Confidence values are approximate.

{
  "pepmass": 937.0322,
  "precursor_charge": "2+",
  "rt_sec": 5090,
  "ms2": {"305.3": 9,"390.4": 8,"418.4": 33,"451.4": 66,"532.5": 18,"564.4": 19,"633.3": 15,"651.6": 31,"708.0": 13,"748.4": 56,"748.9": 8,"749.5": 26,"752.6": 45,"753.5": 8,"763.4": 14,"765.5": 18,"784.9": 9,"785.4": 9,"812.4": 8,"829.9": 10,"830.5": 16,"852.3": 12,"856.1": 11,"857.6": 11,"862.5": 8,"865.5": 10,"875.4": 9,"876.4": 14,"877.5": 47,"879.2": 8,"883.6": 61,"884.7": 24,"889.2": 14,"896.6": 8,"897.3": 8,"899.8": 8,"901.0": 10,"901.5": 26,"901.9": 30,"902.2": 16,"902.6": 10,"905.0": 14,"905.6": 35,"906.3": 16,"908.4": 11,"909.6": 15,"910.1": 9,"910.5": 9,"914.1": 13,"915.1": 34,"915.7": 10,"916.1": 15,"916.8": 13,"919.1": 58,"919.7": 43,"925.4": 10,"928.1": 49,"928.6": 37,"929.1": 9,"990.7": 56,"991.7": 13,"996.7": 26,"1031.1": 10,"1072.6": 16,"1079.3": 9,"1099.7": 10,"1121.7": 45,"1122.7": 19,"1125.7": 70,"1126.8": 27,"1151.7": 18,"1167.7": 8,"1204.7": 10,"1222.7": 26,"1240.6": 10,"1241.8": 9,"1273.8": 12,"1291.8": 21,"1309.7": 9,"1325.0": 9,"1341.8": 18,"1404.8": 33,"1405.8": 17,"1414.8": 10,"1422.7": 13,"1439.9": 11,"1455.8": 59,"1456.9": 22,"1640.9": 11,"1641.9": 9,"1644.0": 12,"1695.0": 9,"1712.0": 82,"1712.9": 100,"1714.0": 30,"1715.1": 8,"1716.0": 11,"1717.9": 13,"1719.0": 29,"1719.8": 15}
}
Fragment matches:
390.4 → a1+
418.4 → b1+
451.4 → y1+
532.5 → b2+
564.4 → y2+
633.3 → b3+
651.6 → y3+
748.4 → b4+
752.6 → y4+
753.5 → y4+ iso1
877.5 → b5+
883.6 → y5+
884.7 → y5+ iso1
928.1 → p-H2O++
990.7 → b6+
991.7 → b6+ iso1
996.7 → y6+
1121.7 → b7+
1122.7 → b7+ iso1
1125.7 → y7+
1126.8 → y7+ iso1
1204.7 → b8-H2O+
1222.7 → b8+
1240.6 → y8+
1241.8 → y8+ iso1
1291.8 → b9-H2O+
1309.7 → b9+
1341.8 → y9+
1404.8 → b10-H2O+
1422.7 → b10+
1455.8 → y10+
1456.9 → y10+ iso1
Proposed peptide: (+304.21)-INTDEIMTSLK(+304.21), probability 0.99
Monoisotopic mass: 1872.0523 Da
Precursor error: -1.3 ppm
Intensity explained: 45%
Bonds covered: 10 of 10
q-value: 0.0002
Protein match: Collagen alpha-1(III) chain (COL3A1, P02461)
Taxon: Homo sapiens

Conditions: The origin of the sample is Homo sapiens. Sample conditions: material: cultured cells; extract: OOPS interface (RNA-bound proteins); mixed conditions: mesothelioma patient-derived cell lines 7T, 8T, 13T and healthy primary control cells. Protease used: trypsin. Precursors were fragmented using CID; instrument: Orbitrap Fusion Lumos. Fragments were measured at unit resolution, so match them within 0.5 m/z.